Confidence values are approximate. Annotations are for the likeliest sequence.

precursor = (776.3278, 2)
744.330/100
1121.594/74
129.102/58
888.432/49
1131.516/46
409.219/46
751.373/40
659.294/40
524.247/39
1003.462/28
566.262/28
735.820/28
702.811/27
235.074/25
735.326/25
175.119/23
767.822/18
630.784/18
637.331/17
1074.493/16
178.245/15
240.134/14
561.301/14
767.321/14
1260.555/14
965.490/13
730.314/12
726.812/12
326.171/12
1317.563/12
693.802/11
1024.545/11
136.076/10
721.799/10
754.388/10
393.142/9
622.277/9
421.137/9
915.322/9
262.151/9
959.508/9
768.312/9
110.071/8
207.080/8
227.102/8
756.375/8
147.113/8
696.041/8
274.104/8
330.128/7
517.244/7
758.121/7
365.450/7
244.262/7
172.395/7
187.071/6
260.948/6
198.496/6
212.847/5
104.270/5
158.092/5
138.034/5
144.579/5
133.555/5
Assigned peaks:
  110.07 immonium H
  158.09 y1-17
  175.12 y1
  187.07 int(GE)
  207.08 a2
  235.07 b2
  262.15 y2
  274.10 int(SGE)
  393.14 a4
  409.22 y3
  421.14 b4
  524.25 y4
  566.26 y10^2
  630.78 y11^2
  637.33 y5
  659.29 y12^2
  693.80 y13-18^2
  702.81 y13^2
  744.33 prec-64^2
  751.37 y6
  767.32 prec-18^2
  767.82 prec-17^2
  888.43 y7
  915.32 b9
  1003.46 y8
  1074.49 y9
  1131.52 y10
  1260.56 y11
Putative IDs:
1) M(+15.99)SGEGADHNIDFSR (prob. 99%)
Modified residues: oxidation on M1
Elemental formula: C62H94N20O25S
Order not shown by the fragments: none

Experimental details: organism=Prevotella intermedia ATCC 25611 = DSM 20706. Conditions of this sample: strain: ATCC 25611. Proteolytic enzyme: trypsin. Instrument: Orbitrap Fusion Lumos.